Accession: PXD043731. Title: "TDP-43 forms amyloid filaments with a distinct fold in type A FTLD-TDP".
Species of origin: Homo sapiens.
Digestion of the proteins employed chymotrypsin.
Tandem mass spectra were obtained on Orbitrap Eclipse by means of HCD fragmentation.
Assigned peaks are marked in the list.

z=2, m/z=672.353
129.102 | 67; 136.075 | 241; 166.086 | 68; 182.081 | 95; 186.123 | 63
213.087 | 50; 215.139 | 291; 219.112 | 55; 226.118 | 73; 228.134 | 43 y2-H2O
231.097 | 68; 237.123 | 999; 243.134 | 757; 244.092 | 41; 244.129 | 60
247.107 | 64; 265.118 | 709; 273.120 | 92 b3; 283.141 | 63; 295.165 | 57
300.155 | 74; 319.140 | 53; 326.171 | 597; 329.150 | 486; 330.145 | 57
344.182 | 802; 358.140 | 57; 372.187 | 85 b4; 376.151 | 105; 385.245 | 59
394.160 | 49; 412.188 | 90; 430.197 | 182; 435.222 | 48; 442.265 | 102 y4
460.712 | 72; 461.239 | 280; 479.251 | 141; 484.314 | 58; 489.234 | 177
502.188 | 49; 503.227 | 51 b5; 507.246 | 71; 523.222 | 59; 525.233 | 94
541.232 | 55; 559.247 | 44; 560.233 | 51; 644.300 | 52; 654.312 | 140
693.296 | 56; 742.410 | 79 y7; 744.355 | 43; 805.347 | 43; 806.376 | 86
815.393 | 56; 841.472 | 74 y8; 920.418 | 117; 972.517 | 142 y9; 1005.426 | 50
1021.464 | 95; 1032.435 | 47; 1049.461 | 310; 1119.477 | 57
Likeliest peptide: SANVMVDGKPVNL
Estimated confidence: 0.90
Mods: none
Chemical formula: C57H98N16O19S
Calculated mass: 1342.6915 Da
Intensity explained: 7%
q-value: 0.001
Measured neutral mass: 1342.691 Da
Residues whose order the peaks leave open: S1-N3, D7-K9, P10-L13